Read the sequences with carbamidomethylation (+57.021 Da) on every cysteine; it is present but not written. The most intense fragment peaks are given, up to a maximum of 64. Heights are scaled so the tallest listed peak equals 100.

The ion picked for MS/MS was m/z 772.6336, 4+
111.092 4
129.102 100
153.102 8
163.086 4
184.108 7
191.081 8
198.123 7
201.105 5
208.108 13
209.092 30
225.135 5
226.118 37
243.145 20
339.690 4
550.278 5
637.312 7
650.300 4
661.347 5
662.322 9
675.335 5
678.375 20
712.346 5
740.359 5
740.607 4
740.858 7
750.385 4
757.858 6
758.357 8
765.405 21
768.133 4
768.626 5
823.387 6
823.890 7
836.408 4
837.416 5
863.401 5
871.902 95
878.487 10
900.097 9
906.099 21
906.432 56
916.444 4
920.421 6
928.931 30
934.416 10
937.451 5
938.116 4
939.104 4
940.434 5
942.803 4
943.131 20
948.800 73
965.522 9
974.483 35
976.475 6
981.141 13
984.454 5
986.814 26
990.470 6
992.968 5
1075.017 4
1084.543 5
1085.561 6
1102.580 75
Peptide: KNPMTNYTTVRREFMDHSISPFMRK selected as M+1 [fairly confident]
Chemical formula: C134H212N40O38S3; Calculated monoisotopic mass: 3085.5048 Da; Explained intensity: 47%; Bond coverage: 8 of 24; From protein: Sulfotransferase 1A2 (SULT1A2, P50226); Neutral mass: 3086.505 Da (M+1 peak); Stretches of unproven order: M4-D16, P21-K25
Peak labels:
mz,ion
129.10,y1-18
1102.58,y9
948.80,y23^3+
226.12,b2-17
986.81,y24^3+
765.41,y6
243.15,b2
678.38,y5
878.49,y7
965.52,y8
662.32,b16^3+
740.86,y24^4+ iso2
1085.56,y9-17
992.97,b16^2+
984.45,b16-17^2+
740.36,y24^4+
225.14,b2-18
661.35,y5-17
740.61,y24^4+ iso1
916.44,y22^3+
339.69,y5^2+
768.13,p-17^4+

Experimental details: Source organism: Homo sapiens. Cleaved with trypsin. Method used for fragmentation: HCD.